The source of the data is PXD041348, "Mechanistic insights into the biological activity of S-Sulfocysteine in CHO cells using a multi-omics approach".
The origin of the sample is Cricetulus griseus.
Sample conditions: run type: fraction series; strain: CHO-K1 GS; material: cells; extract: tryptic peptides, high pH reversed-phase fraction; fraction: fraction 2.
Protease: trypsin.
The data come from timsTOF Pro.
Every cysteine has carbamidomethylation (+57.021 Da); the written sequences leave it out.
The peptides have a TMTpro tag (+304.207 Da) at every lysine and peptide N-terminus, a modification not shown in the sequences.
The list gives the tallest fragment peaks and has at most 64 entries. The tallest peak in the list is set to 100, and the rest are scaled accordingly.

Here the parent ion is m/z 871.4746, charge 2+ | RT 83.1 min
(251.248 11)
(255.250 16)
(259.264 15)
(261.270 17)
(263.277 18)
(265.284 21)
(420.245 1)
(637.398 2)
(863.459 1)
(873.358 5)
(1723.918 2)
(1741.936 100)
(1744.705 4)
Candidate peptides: {"DGNGEATGVWK": "60%"}
Precursor neutral mass: 1740.935 Da
Fragment assignments: b1 (420.25) | y2 (637.40) | parent (1741.94)